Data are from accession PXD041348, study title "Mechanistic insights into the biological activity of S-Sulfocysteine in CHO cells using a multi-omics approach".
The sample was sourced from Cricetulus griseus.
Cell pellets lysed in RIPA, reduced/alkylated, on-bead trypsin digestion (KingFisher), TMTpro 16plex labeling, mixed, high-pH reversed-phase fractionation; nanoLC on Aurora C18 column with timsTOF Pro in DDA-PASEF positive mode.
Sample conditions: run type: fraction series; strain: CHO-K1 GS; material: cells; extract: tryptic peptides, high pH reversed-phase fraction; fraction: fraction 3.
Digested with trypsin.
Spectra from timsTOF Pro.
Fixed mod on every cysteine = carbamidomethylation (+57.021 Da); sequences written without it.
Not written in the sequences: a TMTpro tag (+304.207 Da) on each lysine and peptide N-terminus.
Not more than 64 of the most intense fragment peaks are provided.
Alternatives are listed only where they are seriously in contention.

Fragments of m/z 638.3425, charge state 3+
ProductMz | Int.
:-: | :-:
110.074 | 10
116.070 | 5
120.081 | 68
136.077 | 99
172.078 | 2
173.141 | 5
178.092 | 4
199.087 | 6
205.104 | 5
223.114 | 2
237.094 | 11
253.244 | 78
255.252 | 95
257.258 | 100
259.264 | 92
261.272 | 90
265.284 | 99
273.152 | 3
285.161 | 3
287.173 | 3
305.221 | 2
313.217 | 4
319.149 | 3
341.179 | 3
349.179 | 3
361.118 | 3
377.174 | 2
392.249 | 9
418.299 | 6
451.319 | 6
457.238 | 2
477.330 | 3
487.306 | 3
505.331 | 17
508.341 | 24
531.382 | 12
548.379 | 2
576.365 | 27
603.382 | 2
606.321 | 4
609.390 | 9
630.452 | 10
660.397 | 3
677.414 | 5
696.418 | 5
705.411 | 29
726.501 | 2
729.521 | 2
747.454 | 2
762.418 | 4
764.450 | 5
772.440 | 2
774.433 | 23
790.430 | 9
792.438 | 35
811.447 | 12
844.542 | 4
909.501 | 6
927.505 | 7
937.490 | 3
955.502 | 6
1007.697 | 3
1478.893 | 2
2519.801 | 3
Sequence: SLAESYFDSTGK
Chance of being right: 0.99
PTMs: only the fixed ones
Calculated mass: 1912.0075 Da
Mass error: -1.0 ppm
Explained intensity: 36%
Bonds covered: 11 of 11
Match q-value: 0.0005
Stretches of unproven order: none
Peak identities: y1 at 451.319, y2 at 508.341, y3 at 609.390, y4 at 696.418, y5 at 811.447, b1 at 392.249, b2 at 505.331, b3 at 576.365, b4 at 705.411, b5 at 792.438, b6 at 955.502, b5-H2O at 774.433, b6-H2O at 937.490, a2 at 477.330, a3 at 548.379, a4 at 677.414, a5 at 764.450, a6 at 927.505, imm F at 120.081, imm Y at 136.077